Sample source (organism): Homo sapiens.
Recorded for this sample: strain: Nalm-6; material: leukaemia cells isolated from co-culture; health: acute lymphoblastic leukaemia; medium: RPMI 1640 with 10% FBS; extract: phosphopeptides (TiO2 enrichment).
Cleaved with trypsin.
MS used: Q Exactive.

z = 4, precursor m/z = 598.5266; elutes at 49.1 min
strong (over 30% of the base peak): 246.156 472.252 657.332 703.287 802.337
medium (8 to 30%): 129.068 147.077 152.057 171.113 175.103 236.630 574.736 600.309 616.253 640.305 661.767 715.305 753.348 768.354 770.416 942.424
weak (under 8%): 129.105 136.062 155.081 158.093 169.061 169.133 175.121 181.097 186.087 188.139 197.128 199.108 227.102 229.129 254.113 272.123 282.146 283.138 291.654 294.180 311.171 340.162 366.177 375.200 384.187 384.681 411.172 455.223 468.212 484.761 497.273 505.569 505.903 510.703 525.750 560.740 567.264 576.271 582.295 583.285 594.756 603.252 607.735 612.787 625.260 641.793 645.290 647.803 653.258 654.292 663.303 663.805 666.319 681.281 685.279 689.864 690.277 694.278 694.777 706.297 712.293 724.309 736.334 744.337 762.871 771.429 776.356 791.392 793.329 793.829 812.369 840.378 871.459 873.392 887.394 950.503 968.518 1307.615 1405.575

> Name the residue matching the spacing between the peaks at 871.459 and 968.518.
Observed 97.059, residue mass 97.053, matched to proline (P).

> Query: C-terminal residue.
Arginine, i.e. R.

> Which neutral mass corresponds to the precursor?
Taking the proton mass 1.00728 off the m/z and then multiplying by 4 gives 2390.077 Da.

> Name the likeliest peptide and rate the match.
SSPVNNHHS(ph)PGQTPTLGQPEAR
Confidence in the match: 0.95

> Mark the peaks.
147.077 (a2), 155.081 (int. PG), 158.093 (y1-NH3), 169.133 (int. PV-CO), 171.113 (int. LG), 175.121 (y1), 181.097 (int. TP-H2O), 186.087 (int. GQ), 197.128 (int. PV), 199.108 (int. TP), 227.102 (int. PE), 229.129 (y2-NH3), 236.630 (y4²⁺), 246.156 (y2), 254.113 (b3-H2O), 272.123 (b3), 283.138 (int. PGQ), 291.654 (y5-H2O²⁺), 311.171 (int. PVN), 375.200 (y3), 384.187 (int. PGQT), 455.223 (y4-NH3), 468.212 (b5-NH3), 472.252 (y4), 484.761 (y9²⁺), 497.273 (int. PTLGQ), 582.295 (y5-H2O), 583.285 (y5-NH3), 600.309 (y5), 612.787 (b12-H3PO4²⁺), 640.305 (y6-NH3), 653.258 (b12-NH3²⁺), 657.332 (y6), 661.767 (b12²⁺), 663.303 (b13-H3PO4²⁺), 663.805 (b13-H3PO4²⁺ M+1), 703.287 (b13-H2O²⁺), 712.293 (b13²⁺), 736.334 (b7), 770.416 (y7), 802.337 (b15-H2O²⁺), 871.459 (y8), 873.392 (b8), 887.394 (b17-H2O²⁺), 942.424 (b9-H3PO4), 950.503 (y9-H2O), 968.518 (y9), 1405.575 (b13-H2O)

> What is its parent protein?
Centrosomal protein of 170 kDa (CEP170, Q5SW79), residues 1521 to 1542 (not unique: other genes encoding it, 1).